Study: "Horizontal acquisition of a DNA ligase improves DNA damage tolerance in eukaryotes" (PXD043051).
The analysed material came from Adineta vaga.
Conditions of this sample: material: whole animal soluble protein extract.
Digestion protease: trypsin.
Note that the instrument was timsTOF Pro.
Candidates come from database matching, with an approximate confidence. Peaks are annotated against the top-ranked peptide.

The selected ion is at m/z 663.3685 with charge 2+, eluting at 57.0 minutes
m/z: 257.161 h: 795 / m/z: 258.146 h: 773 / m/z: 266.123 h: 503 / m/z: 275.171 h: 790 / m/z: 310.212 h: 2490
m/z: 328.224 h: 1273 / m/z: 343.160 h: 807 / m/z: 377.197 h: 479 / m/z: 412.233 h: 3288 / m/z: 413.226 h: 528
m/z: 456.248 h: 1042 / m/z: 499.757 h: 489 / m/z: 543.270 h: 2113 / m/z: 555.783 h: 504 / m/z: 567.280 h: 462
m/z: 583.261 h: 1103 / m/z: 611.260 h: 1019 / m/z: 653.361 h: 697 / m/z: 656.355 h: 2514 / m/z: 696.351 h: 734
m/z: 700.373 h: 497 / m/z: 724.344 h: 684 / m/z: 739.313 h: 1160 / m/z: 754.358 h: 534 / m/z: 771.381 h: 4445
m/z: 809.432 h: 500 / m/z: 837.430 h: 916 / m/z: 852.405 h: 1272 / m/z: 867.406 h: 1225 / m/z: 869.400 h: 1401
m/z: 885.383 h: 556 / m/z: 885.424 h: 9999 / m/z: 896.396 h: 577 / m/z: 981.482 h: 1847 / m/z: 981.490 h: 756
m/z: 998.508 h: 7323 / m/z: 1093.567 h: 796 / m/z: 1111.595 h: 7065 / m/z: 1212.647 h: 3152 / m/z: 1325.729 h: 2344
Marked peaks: 275.17 y2 +QK; 412.23 y3 +H; 543.27 y4 +M; 656.36 y5 +L; 771.38 y6 +D; 885.42 y7 +N; 998.51 y8 +L; 499.76 y8 2+; 1111.60 y9 +L; 1212.65 y10 +T; 328.22 b3 +LTL; 257.16 y2-H2O; 258.15 y2-NH3; 754.36 y6-NH3; 867.41 y7-H2O; 981.48 y8-NH3; 310.21 b3-H2O; 1325.73 prec; 266.12 int(HQ); 343.16 int(LND); 456.25 int(LLND)
ID: LTLLNDLMHQK
Certainty: 99%
PTMs: none | Monoisotopic mass: 1324.7173 Da | Cleavages seen: 9 of 10 | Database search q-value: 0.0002 | Order not fixed by the main ion series: Q10-K11